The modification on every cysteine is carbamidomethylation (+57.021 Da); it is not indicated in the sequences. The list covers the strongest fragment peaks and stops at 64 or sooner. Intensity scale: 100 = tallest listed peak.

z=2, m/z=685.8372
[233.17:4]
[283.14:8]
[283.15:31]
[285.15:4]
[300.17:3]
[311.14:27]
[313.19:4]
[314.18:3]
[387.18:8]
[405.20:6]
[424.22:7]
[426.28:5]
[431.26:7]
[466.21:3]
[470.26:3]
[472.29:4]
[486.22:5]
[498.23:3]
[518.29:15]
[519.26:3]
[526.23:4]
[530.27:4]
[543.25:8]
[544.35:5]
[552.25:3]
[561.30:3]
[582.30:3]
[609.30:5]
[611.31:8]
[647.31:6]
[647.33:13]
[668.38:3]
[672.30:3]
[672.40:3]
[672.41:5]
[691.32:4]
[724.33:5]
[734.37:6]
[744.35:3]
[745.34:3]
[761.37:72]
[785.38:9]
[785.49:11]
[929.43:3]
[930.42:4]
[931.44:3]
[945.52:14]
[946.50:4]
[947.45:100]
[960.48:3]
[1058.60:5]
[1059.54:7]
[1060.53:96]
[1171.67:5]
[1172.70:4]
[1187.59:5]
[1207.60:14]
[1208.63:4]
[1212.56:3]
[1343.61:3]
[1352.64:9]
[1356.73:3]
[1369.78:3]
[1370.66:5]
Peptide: YFLWNELEEK
Est. probability: 99%
Alternative assignments: none close
Elemental formula: C66H91N13O19; Backbone bonds with an ion: 7 of 9; Stretches of unproven order: E8-K10
Explained peaks: 283.15 = a2, 300.17 = internal LW, 311.14 = b2, 387.18 = y3-H2O, 405.20 = y3, 424.22 = b3, 518.29 = y4, 543.25 = internal LWNE, 647.33 = y5, 724.33 = b5, 744.35 = y6-NH3, 761.37 = y6, 929.43 = y7-H2O, 930.42 = y7-NH3, 947.45 = y7, 1060.53 = y8, 1207.60 = y9, 1370.66 = precursor

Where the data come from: The sample was taken from Chryseobacterium nematophagum. Experimental condition: material: culture supernatant (secreted proteins); time: overnight culture; extract: TCA precipitation. The proteins underwent trypsin digestion. Instrument = timsTOF HT.